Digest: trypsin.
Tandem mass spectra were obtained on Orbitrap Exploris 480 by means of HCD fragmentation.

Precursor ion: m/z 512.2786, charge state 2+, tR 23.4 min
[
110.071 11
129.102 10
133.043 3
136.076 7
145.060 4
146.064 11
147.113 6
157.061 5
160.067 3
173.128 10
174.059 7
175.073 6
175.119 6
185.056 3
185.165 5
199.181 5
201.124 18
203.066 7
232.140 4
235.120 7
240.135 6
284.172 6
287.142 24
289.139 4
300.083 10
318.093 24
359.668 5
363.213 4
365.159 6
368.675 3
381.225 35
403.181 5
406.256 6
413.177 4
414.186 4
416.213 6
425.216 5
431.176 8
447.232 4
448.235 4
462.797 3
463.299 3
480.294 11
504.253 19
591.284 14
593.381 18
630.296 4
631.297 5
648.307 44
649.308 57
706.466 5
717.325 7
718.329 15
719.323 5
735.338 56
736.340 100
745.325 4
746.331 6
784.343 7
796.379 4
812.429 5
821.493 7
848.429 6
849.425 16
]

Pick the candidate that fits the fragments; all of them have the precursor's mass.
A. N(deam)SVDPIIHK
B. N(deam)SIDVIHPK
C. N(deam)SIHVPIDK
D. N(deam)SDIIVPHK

N(deam)SDIIVPHK, choice D.

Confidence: 0.98
Matched peaks:
381.225	y3
318.093	b3
593.381	y5
110.071	imm H
480.294	y4
300.083	b3-H2O
129.102	y1-H2O
431.176	b4
203.066	b2
821.493	y7
175.073	a2
147.113	y1
284.172	y2
403.181	a4
706.466	y6
363.213	y3-H2O
232.140	y4-NH3++
185.056	b2-H2O